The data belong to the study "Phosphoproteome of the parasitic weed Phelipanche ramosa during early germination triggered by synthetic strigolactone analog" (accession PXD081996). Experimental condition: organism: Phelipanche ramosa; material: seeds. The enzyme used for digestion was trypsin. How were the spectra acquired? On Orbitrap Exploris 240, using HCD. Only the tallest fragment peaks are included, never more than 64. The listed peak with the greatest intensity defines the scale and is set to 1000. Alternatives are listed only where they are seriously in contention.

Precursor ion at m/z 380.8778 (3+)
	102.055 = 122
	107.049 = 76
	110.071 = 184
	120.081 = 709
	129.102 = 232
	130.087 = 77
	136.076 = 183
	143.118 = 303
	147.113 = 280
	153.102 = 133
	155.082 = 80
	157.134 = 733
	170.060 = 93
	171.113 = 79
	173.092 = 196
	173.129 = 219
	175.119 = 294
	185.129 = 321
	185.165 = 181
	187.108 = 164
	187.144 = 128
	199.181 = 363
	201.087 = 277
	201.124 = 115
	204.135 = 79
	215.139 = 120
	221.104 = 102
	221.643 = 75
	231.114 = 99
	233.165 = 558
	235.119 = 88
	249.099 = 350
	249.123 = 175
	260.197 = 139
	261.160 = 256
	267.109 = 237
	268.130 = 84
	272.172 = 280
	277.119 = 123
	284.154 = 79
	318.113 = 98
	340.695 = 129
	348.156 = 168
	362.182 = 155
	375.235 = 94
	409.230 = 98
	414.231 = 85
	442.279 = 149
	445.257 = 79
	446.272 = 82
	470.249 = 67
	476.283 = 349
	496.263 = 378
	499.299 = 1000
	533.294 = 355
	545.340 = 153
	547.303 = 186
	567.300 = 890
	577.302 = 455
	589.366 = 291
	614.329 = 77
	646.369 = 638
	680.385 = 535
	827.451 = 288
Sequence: IAEFLASHPR
Reliability: 99%
Could also be: none
Monoisotopic mass: 1139.6087 Da; Error: +2.5 ppm; Explained intensity: 35%; Bond coverage: 8 of 9; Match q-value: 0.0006; Neutral mass: 1139.612 Da
Fragment annotation:
	102.055 = 122 [E immonium]
	107.049 = 76 [?]
	110.071 = 184 [H immonium]
	120.081 = 709 [F immonium]
	129.102 = 232 [?]
	130.087 = 77 [?]
	136.076 = 183 [?]
	143.118 = 303 [?]
	147.113 = 280 [?]
	153.102 = 133 [?]
	155.082 = 80 [?]
	157.134 = 733 [a2]
	170.060 = 93 [?]
	171.113 = 79 [?]
	173.092 = 196 [?]
	173.129 = 219 [?]
	175.119 = 294 [y1]
	185.129 = 321 [b2]
	185.165 = 181 [?]
	187.108 = 164 [?]
	187.144 = 128 [?]
	199.181 = 363 [?]
	201.087 = 277 [?]
	201.124 = 115 [?]
	204.135 = 79 [?]
	215.139 = 120 [?]
	221.104 = 102 [?]
	221.643 = 75 [?]
	231.114 = 99 [?]
	233.165 = 558 [?]
	235.119 = 88 [?]
	249.099 = 350 [?]
	249.123 = 175 [?]
	260.197 = 139 [?]
	261.160 = 256 [?]
	267.109 = 237 [?]
	268.130 = 84 [?]
	272.172 = 280 [y2]
	277.119 = 123 [?]
	284.154 = 79 [y5^2+]
	318.113 = 98 [?]
	340.695 = 129 [y6^2+]
	348.156 = 168 [AEF internal]
	362.182 = 155 [?]
	375.235 = 94 [?]
	409.230 = 98 [y3]
	414.231 = 85 [y7^2+]
	442.279 = 149 [?]
	445.257 = 79 [?]
	446.272 = 82 [?]
	470.249 = 67 [?]
	476.283 = 349 [?]
	496.263 = 378 [y4]
	499.299 = 1000 [?]
	533.294 = 355 [?]
	545.340 = 153 [?]
	547.303 = 186 [?]
	567.300 = 890 [y5]
	577.302 = 455 [?]
	589.366 = 291 [?]
	614.329 = 77 [?]
	646.369 = 638 [?]
	680.385 = 535 [y6]
	827.451 = 288 [y7]